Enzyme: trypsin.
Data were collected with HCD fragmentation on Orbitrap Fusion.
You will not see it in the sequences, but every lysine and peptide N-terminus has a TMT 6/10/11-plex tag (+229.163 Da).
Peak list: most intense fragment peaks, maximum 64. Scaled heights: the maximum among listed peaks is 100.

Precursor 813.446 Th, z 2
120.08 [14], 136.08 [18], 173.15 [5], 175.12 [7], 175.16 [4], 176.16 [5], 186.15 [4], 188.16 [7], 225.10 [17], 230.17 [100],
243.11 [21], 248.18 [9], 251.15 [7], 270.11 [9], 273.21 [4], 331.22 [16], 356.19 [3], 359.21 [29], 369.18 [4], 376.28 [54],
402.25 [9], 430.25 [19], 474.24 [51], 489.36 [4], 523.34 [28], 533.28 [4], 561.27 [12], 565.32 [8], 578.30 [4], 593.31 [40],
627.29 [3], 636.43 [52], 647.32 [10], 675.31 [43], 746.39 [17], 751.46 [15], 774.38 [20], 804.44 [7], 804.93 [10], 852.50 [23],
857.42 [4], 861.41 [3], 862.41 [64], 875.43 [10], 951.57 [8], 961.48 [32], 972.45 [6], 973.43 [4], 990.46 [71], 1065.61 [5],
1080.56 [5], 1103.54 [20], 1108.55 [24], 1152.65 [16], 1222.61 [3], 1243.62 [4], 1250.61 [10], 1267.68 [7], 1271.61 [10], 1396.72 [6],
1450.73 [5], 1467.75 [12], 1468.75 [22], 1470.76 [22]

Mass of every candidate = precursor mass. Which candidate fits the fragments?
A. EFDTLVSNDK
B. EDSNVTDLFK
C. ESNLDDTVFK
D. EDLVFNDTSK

Option B: EDSNVTDLFK. Number of matched b and y ions: 4 for A, 18 for B, 6 for C and 6 for D.

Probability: 0.99
Ion assignments: 120.08 [immonium F]; 230.17 [tag ion]; 331.22 [a1]; 359.21 [b1]; 376.28 [y1]; 474.24 [b2]; 523.34 [y2]; 533.28 [a3]; 561.27 [b3]; 636.43 [y3]; 647.32 [a4]; 675.31 [b4]; 746.39 [a5]; 751.46 [y4]; 774.38 [b5]; 804.44 [prec-H2O 2+]; 804.93 [prec-NH3 2+]; 852.50 [y5]; 857.42 [b6-H2O]; 875.43 [b6]; 951.57 [y6]; 972.45 [b7-H2O]; 973.43 [b7-NH3]; 990.46 [b7]; 1065.61 [y7]; 1103.54 [b8]; 1152.65 [y8]; 1222.61 [a9]; 1250.61 [b9]; 1267.68 [y9]